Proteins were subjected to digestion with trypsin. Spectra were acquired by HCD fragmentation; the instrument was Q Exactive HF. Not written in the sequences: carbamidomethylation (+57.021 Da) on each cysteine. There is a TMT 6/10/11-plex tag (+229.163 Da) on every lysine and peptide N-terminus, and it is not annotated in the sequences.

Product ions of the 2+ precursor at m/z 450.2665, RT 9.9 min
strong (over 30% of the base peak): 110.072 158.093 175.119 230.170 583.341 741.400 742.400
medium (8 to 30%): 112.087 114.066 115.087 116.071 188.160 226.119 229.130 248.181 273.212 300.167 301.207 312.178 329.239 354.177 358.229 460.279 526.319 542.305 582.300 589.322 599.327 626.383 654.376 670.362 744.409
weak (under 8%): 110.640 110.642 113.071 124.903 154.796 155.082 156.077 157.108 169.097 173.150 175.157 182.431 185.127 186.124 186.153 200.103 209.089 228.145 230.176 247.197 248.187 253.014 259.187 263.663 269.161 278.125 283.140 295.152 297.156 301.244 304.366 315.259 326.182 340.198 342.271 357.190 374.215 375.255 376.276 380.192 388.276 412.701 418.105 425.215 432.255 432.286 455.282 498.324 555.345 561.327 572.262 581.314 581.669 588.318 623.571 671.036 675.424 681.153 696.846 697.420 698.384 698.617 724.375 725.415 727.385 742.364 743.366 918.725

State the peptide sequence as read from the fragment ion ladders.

For the precursor at m/z 450.2665 in charge state 2+, the neutral mass is 898.518 Da.

Take water plus a proton (19.018) as the start and read the y series from the C-terminus:
y1 175.119: +156.101 = R
y ion 374.215: +199.096 = a gap, perhaps A + Q
y ion 542.305: +168.090 = a gap, perhaps A + P
y ion 599.327: +57.022 = G
The last y ion falls 300.20 short of MH+, which corresponds to A with the terminal +229.16

Beginning at a proton (1.007), read the b ions from the N-terminus:
b1 301.207: +300.200 = A with the terminal +229.16
b2 358.229: +57.022 = G
b3 455.282: +97.053 = P
b4 526.319: +71.037 = A
b5 583.341: +57.022 = G
b6 654.376: +71.035 = A
b7 725.415: +71.039 = A
Delta (MH+ - H2O - last b): 156.10 = R

Match = AGPAGAAR, mass (calc.) = 898.519 Da.

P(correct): 0.99
What each peak is: {"175.119": "y1", "374.215": "y4", "542.305": "y6", "599.327": "y7", "300.167": "y7++", "301.207": "b1", "358.229": "b2", "455.282": "b3", "526.319": "b4", "583.341": "b5", "654.376": "b6", "725.415": "b7", "157.108": "y1-H2O", "158.093": "y1-NH3", "228.145": "y2-H2O", "229.130": "y2-NH3", "357.190": "y4-NH3", "582.300": "y7-NH3", "273.212": "a1", "498.324": "a4", "555.345": "a5", "626.383": "a6", "697.420": "a7", "200.103": "int(AGA)", "226.119": "int(GPA)", "283.140": "int(GPAG)", "297.156": "int(PAGA)", "112.087": "R-NH3 immonium", "230.170": "whole tag"}